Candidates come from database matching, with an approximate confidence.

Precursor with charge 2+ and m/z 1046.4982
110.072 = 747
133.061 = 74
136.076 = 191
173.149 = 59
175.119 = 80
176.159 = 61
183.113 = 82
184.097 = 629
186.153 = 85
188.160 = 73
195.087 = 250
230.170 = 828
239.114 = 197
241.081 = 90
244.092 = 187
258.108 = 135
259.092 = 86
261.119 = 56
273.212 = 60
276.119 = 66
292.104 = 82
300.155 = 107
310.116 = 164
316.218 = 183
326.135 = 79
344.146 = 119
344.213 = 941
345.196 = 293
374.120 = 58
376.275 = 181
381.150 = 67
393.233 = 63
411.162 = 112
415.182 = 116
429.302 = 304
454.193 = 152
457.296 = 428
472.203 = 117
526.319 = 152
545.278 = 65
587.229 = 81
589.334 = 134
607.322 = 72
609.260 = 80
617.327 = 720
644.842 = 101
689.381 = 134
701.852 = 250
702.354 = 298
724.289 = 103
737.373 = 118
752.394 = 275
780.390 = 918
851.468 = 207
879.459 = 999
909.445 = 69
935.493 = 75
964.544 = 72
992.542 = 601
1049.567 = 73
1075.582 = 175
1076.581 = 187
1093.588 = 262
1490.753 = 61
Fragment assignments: y2 = 276.119; b1 = 344.213; b2 = 457.296; b3 = 617.327; b4 = 780.390; b5 = 879.459; b6 = 992.542; b7 = 1093.588; b10^2+ = 701.852; b11^2+ = 737.373; y2-H2O = 258.108; y2-NH3 = 259.092; y3-NH3 = 374.120; b7-H2O = 1075.582; a1 = 316.218; a2 = 429.302; a3 = 589.334; a4 = 752.394; a5 = 851.468; a6 = 964.544; internal-HG = 195.087; internal-TH = 239.114; internal-DQ = 244.092; internal-AK[+100.0160] = 300.155; internal-HGD = 310.116; internal-K[+100.0160]D = 344.146; internal-HGDA = 381.150; internal-THGD = 411.162; internal-DAK[+100.0160] = 415.182; internal-K[+100.0160]DQ = 472.203; immonium H = 110.072; immonium Y = 136.076; whole tag = 230.170; b10^2+ isotope = 702.354; b7-H2O isotope = 1076.581
Likeliest peptide: [+229.1629]-NIC[+57.0215]YVITHGDAK[+100.0160]DQE (90%)
Chemical formula: C86[13C]4H139N22[15N]O32S
Precursor error: +1.8 ppm
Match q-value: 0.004

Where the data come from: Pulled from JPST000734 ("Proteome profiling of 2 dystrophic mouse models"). Species of origin: Mus musculus. Recorded for this sample: strain: C57BL/6 background; material: tibialis anterior muscle; health: mixed: healthy and Duchenne muscular dystrophy models; time: 16 weeks of age; multiplexed genotypes: wild type, mdx, mdx52 (3 mice each); fraction: IEF fraction 07. The proteins had been digested by trypsin. Instrument = Q Exactive; fragmentation = HCD.